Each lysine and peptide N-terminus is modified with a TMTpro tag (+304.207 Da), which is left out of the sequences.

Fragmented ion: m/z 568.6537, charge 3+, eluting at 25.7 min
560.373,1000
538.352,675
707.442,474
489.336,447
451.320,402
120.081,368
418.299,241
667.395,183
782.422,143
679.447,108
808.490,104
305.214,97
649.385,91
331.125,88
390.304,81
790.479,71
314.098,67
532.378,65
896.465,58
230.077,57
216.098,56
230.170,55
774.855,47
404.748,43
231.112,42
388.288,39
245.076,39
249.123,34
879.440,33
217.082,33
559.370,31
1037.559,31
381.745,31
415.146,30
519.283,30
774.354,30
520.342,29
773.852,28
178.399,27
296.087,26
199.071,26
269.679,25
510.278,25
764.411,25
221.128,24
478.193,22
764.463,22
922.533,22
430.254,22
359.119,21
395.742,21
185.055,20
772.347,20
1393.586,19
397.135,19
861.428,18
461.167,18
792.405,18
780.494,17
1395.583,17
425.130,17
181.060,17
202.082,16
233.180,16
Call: IAAFTNDESK
P(correct): 99%
PTMs: only the fixed ones
Formula: C63[13C]14H124N14[15N]4O24
Precursor mass error: +0.3 ppm
Cleavages seen: 9 of 9
Fragment matches:
451.320,y1
538.352,y2
269.679,y2^2
667.395,y3
782.422,y4
896.465,y5
418.299,b1
489.336,b2
560.373,b3
707.442,b4
808.490,b5
922.533,b6
1037.559,b7
520.342,y2-H2O
649.385,y3-H2O
764.411,y4-H2O
879.440,y5-NH3
790.479,b5-H2O
390.304,a1
532.378,a3
679.447,a4
780.494,a5
199.071,int(ES-H2O)
202.082,int(ND-CO)
216.098,int(TN)
217.082,int(ES)
221.128,int(FT-CO)
230.077,int(ND)
231.112,int(FT-H2O)
245.076,int(DE)
249.123,int(FT)
331.125,int(TND)
359.119,int(NDE)
478.193,int(FTND)
120.081,Imm-F
305.214,intact tag

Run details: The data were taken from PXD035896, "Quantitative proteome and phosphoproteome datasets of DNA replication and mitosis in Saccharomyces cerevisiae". Sample from Saccharomyces cerevisiae. Cells harvested by centrifugation, rinsed with 20% TCA, digested, TMT-labelled and multiplexed; proteome and phosphopeptide-enriched fractions analysed on Orbitrap Fusion Lumos and Orbitrap Eclipse. Proteins were cut into peptides with trypsin. Fragment ions were generated by HCD.